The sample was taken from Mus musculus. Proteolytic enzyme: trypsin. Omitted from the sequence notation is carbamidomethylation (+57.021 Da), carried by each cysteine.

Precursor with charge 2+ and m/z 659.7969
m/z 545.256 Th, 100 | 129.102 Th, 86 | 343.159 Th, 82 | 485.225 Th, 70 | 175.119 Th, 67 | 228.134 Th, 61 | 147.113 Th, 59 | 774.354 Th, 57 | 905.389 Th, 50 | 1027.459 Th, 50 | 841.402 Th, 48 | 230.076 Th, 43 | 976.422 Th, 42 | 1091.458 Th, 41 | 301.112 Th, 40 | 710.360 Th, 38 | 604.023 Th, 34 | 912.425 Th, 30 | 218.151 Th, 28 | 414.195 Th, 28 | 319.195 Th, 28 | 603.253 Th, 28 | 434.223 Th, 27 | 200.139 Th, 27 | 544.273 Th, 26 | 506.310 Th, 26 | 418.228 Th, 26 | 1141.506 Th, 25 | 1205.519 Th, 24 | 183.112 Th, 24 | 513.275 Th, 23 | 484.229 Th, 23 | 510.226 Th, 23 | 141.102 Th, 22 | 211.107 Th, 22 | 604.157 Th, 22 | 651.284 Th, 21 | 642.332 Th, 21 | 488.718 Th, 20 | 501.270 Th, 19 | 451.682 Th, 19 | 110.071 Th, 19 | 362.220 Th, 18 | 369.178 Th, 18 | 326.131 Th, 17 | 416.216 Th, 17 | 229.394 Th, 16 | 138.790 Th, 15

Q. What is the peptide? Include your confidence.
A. INDAMNM(+15.99)GHTAK
Reliability: 0.98

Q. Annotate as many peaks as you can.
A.
  110.071 imm(H)
  129.102 y(1)-18
  147.113 y(1)
  200.139 a(2)
  211.107 b(2)-17
  218.151 y(2)
  228.134 b(2)
  230.076 internal ND
  301.112 internal NDA
  319.195 y(3)
  326.131 b(3)-17
  343.159 b(3)
  414.195 b(4)
  488.718 y(9)^2
  513.275 y(5)
  603.253 y(11)^2
  651.284 parent-17^2
  774.354 y(7)
  905.389 y(8)
  912.425 y(9)-64
  976.422 y(9)
  1027.459 y(10)-64
  1091.458 y(10)
  1141.506 y(11)-64
  1205.519 y(11)

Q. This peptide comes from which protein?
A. Ubiquinone biosynthesis protein COQ9, mitochondrial (Coq9, Q8K1Z0), residues 272 to 283.